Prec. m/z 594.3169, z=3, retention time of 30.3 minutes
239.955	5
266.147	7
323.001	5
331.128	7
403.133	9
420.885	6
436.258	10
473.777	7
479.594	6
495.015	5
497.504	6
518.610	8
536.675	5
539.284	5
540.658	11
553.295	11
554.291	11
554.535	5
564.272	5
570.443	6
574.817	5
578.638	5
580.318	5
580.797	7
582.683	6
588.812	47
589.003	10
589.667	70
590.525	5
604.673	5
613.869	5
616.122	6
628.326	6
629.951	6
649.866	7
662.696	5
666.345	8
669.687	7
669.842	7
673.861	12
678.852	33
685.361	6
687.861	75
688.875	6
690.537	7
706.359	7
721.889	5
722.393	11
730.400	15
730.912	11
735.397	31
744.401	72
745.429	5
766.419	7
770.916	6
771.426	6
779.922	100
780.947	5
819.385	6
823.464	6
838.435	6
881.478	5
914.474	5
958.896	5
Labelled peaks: 553.295 [b10(2+)] | 588.812 [b11(2+) +A] | 687.861 [b13(2+) +PT] | 744.401 [b14(2+) +I] | 779.922 [b15(2+) +A] | 628.326 [b12-H2O(2+)] | 678.852 [b13-H2O(2+)] | 735.397 [b14-H2O(2+)] | 770.916 [b15-H2O(2+)]
Plausible peptides:
1) ALRQDLGVHDAPTIAFG [0.90]
Formula: C79H125N23O24
Protein's organism: Mus musculus
Neutral mass: 1779.929 Da

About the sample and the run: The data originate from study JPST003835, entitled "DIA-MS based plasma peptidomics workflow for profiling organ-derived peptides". Organism(s): Mus musculus. Endogenous peptide extraction from mouse plasma (6 µL equivalent) and organs (400 µg equivalent); timsTOF HT LC-MS with DDA and DIA acquisition; some liver DDA runs compare precursor charge ranges 1-5 and 2-5. Conditions of this sample: material: muscle; extract: endogenous peptide extract. These peptides were analyzed without prior protease digestion. Instrument = timsTOF HT.